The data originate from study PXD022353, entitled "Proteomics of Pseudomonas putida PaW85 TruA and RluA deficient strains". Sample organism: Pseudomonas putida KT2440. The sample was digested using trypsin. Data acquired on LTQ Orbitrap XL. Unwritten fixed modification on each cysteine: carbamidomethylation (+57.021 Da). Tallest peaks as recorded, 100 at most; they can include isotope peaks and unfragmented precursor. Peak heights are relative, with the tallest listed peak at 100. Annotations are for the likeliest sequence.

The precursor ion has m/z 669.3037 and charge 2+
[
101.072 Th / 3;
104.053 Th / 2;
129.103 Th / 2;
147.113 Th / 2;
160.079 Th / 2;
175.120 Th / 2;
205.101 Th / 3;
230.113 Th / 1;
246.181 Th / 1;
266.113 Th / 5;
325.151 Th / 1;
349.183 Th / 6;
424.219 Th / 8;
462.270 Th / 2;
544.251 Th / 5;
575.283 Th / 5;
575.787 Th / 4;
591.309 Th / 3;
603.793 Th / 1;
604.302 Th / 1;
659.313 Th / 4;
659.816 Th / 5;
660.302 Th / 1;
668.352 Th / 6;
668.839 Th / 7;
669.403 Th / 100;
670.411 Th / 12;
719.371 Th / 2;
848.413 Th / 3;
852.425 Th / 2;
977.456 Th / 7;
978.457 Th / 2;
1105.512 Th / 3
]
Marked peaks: 175.12 [y1+ +R]; 349.18 [y3+ +SS]; 462.27 [y4+ +I]; 591.31 [y5+ +E]; 719.37 [y6+ +Q]; 848.41 [y7+ +E]; 977.46 [y8+ +E]; 1105.51 [y9+ +Q]; 603.79 [y10++ +T]; 544.25 [y9-H2O++]; 205.10 [a2+]; 660.30 [prec-H2O++]; 230.11 [int(TQ)]; 101.07 [immonium Q]; 104.05 [immonium M]; 978.46 [y8+ M+1]
Likeliest peptide: MTQEEQEISSR, probability 0.99
Theoretical neutral mass: 1336.5929 Da
Matched intensity: 21%
Cleavages seen: 9 of 10
From protein: Zeta toxin domain-containing protein (PP_2343, Q88KE7)
Neutral mass: 1336.593 Da
Order not fixed by the main ion series: none